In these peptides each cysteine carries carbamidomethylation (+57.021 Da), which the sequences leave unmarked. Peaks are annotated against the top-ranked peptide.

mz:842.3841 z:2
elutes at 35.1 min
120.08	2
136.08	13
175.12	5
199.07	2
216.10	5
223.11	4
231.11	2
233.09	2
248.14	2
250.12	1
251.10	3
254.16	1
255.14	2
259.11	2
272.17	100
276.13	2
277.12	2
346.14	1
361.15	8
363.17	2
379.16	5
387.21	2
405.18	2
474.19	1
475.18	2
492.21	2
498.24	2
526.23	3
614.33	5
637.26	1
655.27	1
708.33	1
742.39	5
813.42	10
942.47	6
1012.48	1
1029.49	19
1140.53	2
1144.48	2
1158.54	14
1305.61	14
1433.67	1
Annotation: 175.12 y1 +R | 272.17 y2 +P | 614.33 y5 +NID | 742.39 y6 +Q | 813.42 y7 +A | 942.47 y8 +E | 1029.49 y9 +S | 1158.54 y10 +E | 1305.61 y11 +F | 1433.67 y12 +Q | 251.10 b2 +YS | 379.16 b3 +Q | 526.23 b4 +F | 655.27 b5 +E | 254.16 y2-18 | 255.14 y2-17 | 1012.48 y9-17 | 1140.53 y10-18 | 708.33 y12-18(2+) | 233.09 b2-18 | 361.15 b3-18 | 637.26 b5-18 | 223.11 a2 | 498.24 a4 | 216.10 int. SQ | 248.14 int. QF-28 | 259.11 int. FE-18 | 276.13 int. QF | 277.12 int. FE | 363.17 int. SQF | 405.18 int. QFE | 492.21 int. SQFE | 120.08 imm. F | 136.08 imm. Y
Peptide candidates:
  YSQFESEAQNIDPR	99%
Explained intensity: 95% | Bonds covered: 10 of 13 | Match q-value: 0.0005 | Protein match: Oxaloacetate decarboxylase alpha subunit (lpg0466, Q5ZYA6) | Protein positions: 283-296 | Precursor neutral mass: 1682.754 Da | Stretches of unproven order: Y1-S2, N10-D12

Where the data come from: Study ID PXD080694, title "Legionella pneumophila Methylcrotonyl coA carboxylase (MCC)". The study covers Legionella pneumophila subsp. pneumophila and Legionella pneumophila subsp. pneumophila str. Philadelphia 1. The sample: strain: Philadelphia 1 (ATCC 33152); extract: StrepXT affinity purification, SDS-PAGE gel band. Digestion protease: trypsin. The measurements were made on Orbitrap Exploris 240.